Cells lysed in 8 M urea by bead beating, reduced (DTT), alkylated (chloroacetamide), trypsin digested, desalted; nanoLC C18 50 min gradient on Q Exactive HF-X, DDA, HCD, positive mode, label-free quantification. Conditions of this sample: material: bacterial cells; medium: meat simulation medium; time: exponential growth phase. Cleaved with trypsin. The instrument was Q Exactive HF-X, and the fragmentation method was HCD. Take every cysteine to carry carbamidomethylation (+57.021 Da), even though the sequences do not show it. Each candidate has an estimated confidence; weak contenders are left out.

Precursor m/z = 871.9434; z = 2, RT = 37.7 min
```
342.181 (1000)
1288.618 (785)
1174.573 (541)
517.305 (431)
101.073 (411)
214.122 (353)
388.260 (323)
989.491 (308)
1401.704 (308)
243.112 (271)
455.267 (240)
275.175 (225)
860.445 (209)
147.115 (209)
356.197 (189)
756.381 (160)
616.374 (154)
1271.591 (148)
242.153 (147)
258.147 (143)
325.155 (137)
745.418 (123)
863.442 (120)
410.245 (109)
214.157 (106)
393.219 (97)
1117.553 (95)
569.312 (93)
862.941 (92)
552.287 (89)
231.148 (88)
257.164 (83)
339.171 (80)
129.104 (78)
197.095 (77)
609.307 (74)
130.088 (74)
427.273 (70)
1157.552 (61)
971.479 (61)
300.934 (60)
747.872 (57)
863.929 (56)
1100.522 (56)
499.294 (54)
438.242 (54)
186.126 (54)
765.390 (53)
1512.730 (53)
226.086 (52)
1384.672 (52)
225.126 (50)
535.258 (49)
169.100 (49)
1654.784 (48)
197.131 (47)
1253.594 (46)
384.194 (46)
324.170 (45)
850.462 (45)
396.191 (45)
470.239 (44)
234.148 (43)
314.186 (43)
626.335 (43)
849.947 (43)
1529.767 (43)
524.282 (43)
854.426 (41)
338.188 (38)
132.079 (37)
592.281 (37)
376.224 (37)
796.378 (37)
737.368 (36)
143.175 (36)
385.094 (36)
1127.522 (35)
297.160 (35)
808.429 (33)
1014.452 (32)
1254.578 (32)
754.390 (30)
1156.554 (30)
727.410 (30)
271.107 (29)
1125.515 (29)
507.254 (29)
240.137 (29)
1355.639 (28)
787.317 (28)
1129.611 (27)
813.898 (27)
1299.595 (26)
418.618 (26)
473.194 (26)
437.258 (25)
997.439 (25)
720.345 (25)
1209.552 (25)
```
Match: VNQLNGQEDEVELQK
Estimated probability: 99%
Other possibilities: n/a
PTMs: none
Calculated monoisotopic mass: 1741.8483 Da
Error: +13.8 ppm
Matched intensity: 82%
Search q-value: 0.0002
Protein match: ATP-dependent Clp protease ATP-binding subunit ClpX (clpX, A0AAW9K002)
Organism: Carnobacterium maltaromaticum
Precursor neutral mass: 1741.872 Da
Peak assignments:
101.073  immonium Q
129.104  y(1)-H2O
130.088  y(1)-NH3
147.115  y(1)
186.126  a(2)
197.095  b(2)-NH3
214.122  b(2)
214.157  internal-QL-CO
242.153  internal-QL
243.112  internal-NQ
257.164  y(2)-H2O
258.147  y(2)-NH3
275.175  y(2)
314.186  a(3)
324.170  b(3)-H2O
325.155  b(3)-NH3
342.181  b(3)
356.197  internal-NQL
388.260  y(3)
427.273  a(4)
437.258  b(4)-H2O
438.242  b(4)-NH3
455.267  b(4)
470.239  internal-NQLN
473.194  internal-EDEV
499.294  y(4)-H2O
517.305  y(4)
552.287  b(5)-NH3
569.312  b(5)
609.307  b(6)-NH3
616.374  y(5)
626.335  b(6)
727.410  y(6)-H2O
737.368  b(7)-NH3
745.418  y(6)
754.390  b(7)
756.381  y(13)-H2O^2+
765.390  y(13)^2+
813.898  y(14)-NH3^2+
860.445  y(7)
862.941  parent-H2O^2+
863.442  parent-H2O^2+ isotope
971.479  y(8)-H2O
989.491  y(8)
1100.522  y(9)-NH3
1117.553  y(9)
1156.554  y(10)-H2O
1157.552  y(10)-NH3
1174.573  y(10)
1209.552  b(11)-NH3
1271.591  y(11)-NH3
1288.618  y(11)
1384.672  y(12)-NH3
1401.704  y(12)
1512.730  y(13)-NH3
1529.767  y(13)